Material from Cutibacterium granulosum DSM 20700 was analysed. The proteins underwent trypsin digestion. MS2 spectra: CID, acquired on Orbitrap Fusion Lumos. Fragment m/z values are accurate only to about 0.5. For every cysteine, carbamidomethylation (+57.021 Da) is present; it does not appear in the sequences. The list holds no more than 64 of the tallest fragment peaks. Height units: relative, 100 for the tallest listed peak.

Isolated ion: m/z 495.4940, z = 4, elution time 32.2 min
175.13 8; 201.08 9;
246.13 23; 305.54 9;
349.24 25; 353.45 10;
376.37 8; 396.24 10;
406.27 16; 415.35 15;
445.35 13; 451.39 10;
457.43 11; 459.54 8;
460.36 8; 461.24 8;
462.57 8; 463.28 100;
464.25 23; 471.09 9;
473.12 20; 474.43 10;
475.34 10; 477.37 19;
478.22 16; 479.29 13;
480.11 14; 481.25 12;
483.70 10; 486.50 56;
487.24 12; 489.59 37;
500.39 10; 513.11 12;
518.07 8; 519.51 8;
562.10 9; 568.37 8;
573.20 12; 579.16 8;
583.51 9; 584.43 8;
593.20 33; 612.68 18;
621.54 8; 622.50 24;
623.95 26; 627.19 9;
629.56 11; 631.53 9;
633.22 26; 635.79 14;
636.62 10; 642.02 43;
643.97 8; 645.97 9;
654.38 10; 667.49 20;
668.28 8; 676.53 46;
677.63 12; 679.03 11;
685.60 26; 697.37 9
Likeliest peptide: SGTDKLMTVHLVSM[Oxidation]GCAR
Certainty: 0.99
Modifications: oxidation on M14
Formula: C80H139N25O27S3
Monoisotopic mass: 1977.9434 Da
Matched intensity: 31%
Bond coverage: 6 of 17
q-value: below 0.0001
Source protein: Ribosomal protein uS12 methylthiotransferase RimO (rimO, U1FGD6)
Protein's organism: Cutibacterium granulosum
Observed mass: 1977.947 Da
What each peak is: 463.28 (y4); 676.53 (b13-H2O++); 642.02 (b12++); 685.60 (b13++); 623.95 (y11++); 464.25 (y4 isotope); 246.13 (b3 or y2); 406.27 (y3); 697.37 (y6); 175.13 (y1)